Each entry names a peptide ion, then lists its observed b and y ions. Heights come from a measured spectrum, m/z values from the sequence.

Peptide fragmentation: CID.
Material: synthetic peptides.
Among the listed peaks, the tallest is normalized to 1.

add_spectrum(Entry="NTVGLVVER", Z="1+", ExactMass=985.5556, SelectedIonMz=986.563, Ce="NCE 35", msms=[(304.162,0.093,"y2"),(315.166,0.037,"b3"),(372.188,0.241,"b4"),(403.230,0.278,"y3"),(485.272,0.889,"b5"),(502.298,0.426,"y4"),(584.340,0.815,"b6"),(615.382,0.389,"y5"),(672.404,0.815,"y6"),(683.409,0.370,"b7"),(771.472,1.000,"y7"),(812.451,0.241,"b8"),(872.520,0.537,"y8")])

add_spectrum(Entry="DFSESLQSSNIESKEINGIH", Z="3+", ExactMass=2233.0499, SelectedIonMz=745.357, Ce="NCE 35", msms=[(263.103,0.050,"b2"),(326.182,0.010,"y3"),(350.135,0.030,"b3"),(405.727,0.010,"y7^2"),(440.225,0.040,"y4"),(449.243,0.050,"y8^2"),(479.177,0.030,"b4"),(513.764,0.040,"y9^2"),(553.309,0.050,"y5"),(566.209,0.040,"b5"),(570.306,0.020,"y10^2"),(627.328,0.080,"y11^2"),(670.844,0.110,"y12^2"),(679.293,0.110,"b6"),(682.352,0.060,"y6"),(714.360,0.560,"y13^2"),(778.389,0.480,"y14^2"),(807.352,0.060,"b7"),(810.447,0.020,"y7"),(834.931,0.270,"y15^2"),(841.381,0.120,"b15^2"),(878.447,0.590,"y16^2"),(894.384,0.050,"b8"),(897.479,0.060,"y8"),(942.969,0.290,"y17^2"),(954.945,0.020,"b17^2"),(981.416,0.020,"b9"),(983.455,0.010,"b18^2"),(986.485,1.000,"y18^2"),(1026.521,0.010,"y9"),(1039.997,0.020,"b19^2"),(1208.543,0.020,"b11"),(1337.586,0.020,"b12")])

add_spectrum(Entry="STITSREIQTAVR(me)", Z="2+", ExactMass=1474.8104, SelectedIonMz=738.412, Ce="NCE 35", msms=[(288.203,0.020,"y2"),(351.219,0.030,"y6^2"),(359.240,0.090,"y3"),(403.219,0.060,"b4"),(415.740,0.020,"y7^2"),(444.743,0.050,"b8^2"),(460.288,0.150,"y4"),(490.251,0.030,"b5"),(493.791,0.070,"y8^2"),(508.772,0.030,"b9^2"),(537.307,0.160,"y9^2"),(559.296,0.070,"b10^2"),(587.831,0.060,"y10^2"),(588.346,0.340,"y5"),(594.815,0.040,"b11^2"),(644.373,0.070,"y11^2"),(646.352,0.230,"b6"),(694.896,0.130,"y12^2"),(701.430,0.440,"y6"),(775.394,0.180,"b7"),(830.473,0.400,"y7"),(888.479,0.150,"b8"),(986.574,0.030,"y8"),(1016.537,0.210,"b9"),(1073.606,0.050,"y9"),(1117.585,0.150,"b10"),(1174.654,0.040,"y10"),(1188.622,0.350,"b11"),(1287.690,1.000,"b12")])

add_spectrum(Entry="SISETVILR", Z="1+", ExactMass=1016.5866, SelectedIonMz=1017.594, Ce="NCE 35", msms=[(288.203,0.020,"y2"),(401.287,0.060,"y3"),(417.198,0.050,"b4"),(500.355,0.200,"y4"),(518.246,0.070,"b5"),(601.403,1.000,"y5"),(617.314,0.070,"b6"),(730.446,0.120,"y6"),(817.478,0.070,"y7"),(843.482,0.020,"b8"),(930.562,0.030,"y8")])

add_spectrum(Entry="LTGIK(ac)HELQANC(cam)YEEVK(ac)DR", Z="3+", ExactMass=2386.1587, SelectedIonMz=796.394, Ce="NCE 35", msms=[(280.164,0.020,"y4^2"),(290.146,0.210,"y2"),(346.708,0.040,"b6^2"),(385.245,0.020,"b4"),(409.206,0.020,"y6^2"),(411.229,0.020,"b7^2"),(460.251,0.820,"y3"),(467.771,0.070,"b8^2"),(490.738,0.070,"y7^2"),(531.801,0.140,"b9^2"),(555.350,0.040,"b5"),(559.320,0.710,"y4"),(567.319,0.200,"b10^2"),(570.753,0.310,"y8^2"),(624.341,0.330,"b11^2"),(627.775,0.340,"y9^2"),(663.293,0.290,"y10^2"),(688.362,0.830,"y5"),(692.409,0.070,"b6"),(704.356,0.780,"b12^2"),(727.322,0.180,"y11^2"),(783.865,0.080,"y12^2"),(785.888,0.430,"b13^2"),(817.405,0.890,"y6"),(821.452,0.070,"b7"),(848.386,0.050,"y13^2"),(850.409,0.550,"b14^2"),(914.930,0.590,"b15^2"),(916.915,0.140,"y14^2"),(934.536,0.300,"b8"),(964.465,0.460,"b16^2"),(980.468,1.000,"y7"),(1001.968,0.140,"y15^2"),(1049.517,0.330,"b17^2"),(1058.510,0.040,"y16^2"),(1062.594,0.340,"b9"),(1087.021,0.300,"y17^2"),(1107.031,0.190,"b18^2"),(1133.631,0.300,"b10"),(1137.545,0.070,"y18^2"),(1140.499,0.390,"y8"),(1247.674,0.220,"b11"),(1254.542,0.230,"y9"),(1325.579,0.140,"y10"),(1407.705,0.040,"b12"),(1453.638,0.020,"y11"),(1570.768,0.030,"b13"),(1699.811,0.020,"b14"),(1828.853,0.010,"b15")])